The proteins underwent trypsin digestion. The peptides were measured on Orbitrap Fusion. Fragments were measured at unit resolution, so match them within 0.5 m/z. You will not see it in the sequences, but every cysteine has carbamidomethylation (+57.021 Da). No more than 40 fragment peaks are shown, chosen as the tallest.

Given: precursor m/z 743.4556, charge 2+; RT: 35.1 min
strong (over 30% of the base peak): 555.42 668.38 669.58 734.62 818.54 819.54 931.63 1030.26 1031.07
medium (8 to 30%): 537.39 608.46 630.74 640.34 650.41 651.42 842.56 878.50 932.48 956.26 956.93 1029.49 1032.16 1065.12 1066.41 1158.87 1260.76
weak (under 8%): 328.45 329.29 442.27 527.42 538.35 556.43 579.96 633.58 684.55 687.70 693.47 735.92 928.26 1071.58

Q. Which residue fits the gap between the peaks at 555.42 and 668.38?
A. Spacing 112.96 -> leucine or isoleucine (L/I), residue mass 113.08.

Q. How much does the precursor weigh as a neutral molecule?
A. The expression (m/z − 1.00728) × 2 evaluates to 1484.897 Da.

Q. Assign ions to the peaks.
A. y5 = 608.46, y7 +PI = 818.54, y8 +I = 931.63, y10 +QV = 1158.87, y10++ = 579.96, y11++ +T = 630.74, b3 +LLT = 328.45, b5 +QV = 555.42, b6 +I = 668.38, b8 +PI = 878.50, b5-H2O = 537.39, b6-H2O = 650.41, a5 = 527.42, precursor-H2O++ = 734.62, b5 iso1 = 556.43, b6-H2O iso1 = 651.42, y7 iso1 = 819.54, y8 iso1 = 932.48

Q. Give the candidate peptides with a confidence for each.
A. LLTQVIPITNFVK
Probability: 99%
Could also be: none

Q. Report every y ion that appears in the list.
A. y5, y7, y8, y10 and y11.

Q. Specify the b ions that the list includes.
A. b3, b5, b6 and b8.

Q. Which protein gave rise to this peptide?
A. inorganic diphosphatase (B2M23_08255, A0AAC9W335), residues 236 to 248; the same sequence is also encoded elsewhere (other genes: 1).

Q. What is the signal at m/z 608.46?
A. m/z 608.46, ion y5, the last 5 residues (TNFVK), charge 1+.